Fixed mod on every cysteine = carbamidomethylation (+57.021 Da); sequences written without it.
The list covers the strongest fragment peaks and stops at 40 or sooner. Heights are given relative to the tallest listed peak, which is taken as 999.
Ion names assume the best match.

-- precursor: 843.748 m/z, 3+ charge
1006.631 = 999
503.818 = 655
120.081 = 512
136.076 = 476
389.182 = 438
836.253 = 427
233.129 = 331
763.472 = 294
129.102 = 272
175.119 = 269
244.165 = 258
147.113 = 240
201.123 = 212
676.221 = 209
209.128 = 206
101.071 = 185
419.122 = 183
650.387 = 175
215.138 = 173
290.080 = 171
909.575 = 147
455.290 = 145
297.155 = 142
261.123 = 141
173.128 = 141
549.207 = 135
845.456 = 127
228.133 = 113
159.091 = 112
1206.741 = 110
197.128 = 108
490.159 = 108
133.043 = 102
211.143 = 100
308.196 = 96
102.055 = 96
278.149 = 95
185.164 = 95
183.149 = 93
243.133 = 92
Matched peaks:
ion	m/z
y1	147.113
y2	244.165
y8	909.575
y8++	455.290
y9	1006.631
y9++	503.818
y11	1206.741
b2	290.080
b3	419.122
b4	490.159
b6	676.221
b7	836.253
y1-H2O	129.102
a1	133.043
int. SL-CO	173.128
int. LP-CO	183.149
int. LT-H2O	197.128
int. SL	201.123
int. LP	211.143
int. LT	215.138
int. QV	228.133
int. PY-CO	233.129
int. PY	261.123
int. LPP	308.196
int. PYQ	389.182
int. PPLTIQ	650.387
imm Q	101.071
imm E	102.055
imm Y	136.076
Rank 1: CEEAGECPYQVSLPPLTIQLPK
Conf.: probable
Lower-ranked matches: none close
Elemental formula: C111H177N27O36S2; Calculated mass: 2528.2291 Da; Explained intensity: 77%; Bond coverage: 10 of 21; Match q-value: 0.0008; From protein: Fibroleukin (FGL2, Q14314); Protein positions: 49-70; Organism: Homo sapiens; Precursor neutral mass: 2528.222 Da

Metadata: The sample comes from Homo sapiens. The sample: material: dental calculus; extract: EDTA demineralization, FASP tryptic digest. Enzyme: trypsin. The measurements were made on Q Exactive HF.